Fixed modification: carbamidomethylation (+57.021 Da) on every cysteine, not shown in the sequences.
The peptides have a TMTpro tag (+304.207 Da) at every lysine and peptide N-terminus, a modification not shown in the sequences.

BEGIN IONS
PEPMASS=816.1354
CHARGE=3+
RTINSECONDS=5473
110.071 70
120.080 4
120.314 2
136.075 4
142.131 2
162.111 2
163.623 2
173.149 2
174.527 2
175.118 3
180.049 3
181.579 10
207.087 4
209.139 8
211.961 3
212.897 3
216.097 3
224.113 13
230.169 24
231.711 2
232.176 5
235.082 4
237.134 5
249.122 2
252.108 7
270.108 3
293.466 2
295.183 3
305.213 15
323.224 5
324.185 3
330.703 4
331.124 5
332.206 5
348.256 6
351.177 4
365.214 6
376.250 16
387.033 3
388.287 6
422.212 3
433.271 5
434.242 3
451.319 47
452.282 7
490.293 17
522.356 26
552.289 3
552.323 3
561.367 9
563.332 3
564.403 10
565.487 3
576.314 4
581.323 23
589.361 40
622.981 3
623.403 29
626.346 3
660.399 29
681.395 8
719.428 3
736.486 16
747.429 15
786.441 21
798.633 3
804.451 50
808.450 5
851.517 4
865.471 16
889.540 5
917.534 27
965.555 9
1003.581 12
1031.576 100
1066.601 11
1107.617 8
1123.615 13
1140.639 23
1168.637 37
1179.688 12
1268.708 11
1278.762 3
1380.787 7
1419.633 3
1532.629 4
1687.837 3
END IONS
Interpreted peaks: y1 at 451.32 | y2 at 522.36 | y3 at 623.40 | y4 at 736.49 | y5 at 851.52 | y6 at 965.56 | y7 at 1066.60 | y8 at 1179.69 | y9 at 1278.76 | b1 at 376.25 | b2 at 433.27 | b3 at 490.29 | b4 at 589.36 | b5 at 660.40 | b6 at 747.43 | b7 at 804.45 | b8 at 917.53 | b9 at 1031.58 | b10 at 1168.64 | b12 at 1380.79 | b7-H2O at 786.44 | a1 at 348.26 | a4 at 561.37 | a8 at 889.54 | a9 at 1003.58 | a10 at 1140.64 | internal-HV-CO at 209.14 | internal-TN at 216.10 | internal-NH-CO at 224.11 | internal-HV at 237.13 | internal-NH at 252.11 | internal-TND at 331.12 | internal-NHV at 351.18 | internal-GLNH at 422.21 | imm. H at 110.07 | whole tag at 305.21
Best match: AGGVASGLNHVLTNDLTAK [confident, 99%]
Theoretical neutral mass: 2445.3837 Da | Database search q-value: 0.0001 | Protein: Scinderin (Scin, Q60604) | Location: 119-137 | Organism: Mus musculus | Residues whose order the peaks leave open: none

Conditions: The specimen is from Mus musculus. The proteins had been digested by trypsin. Data were collected on Orbitrap Fusion Lumos.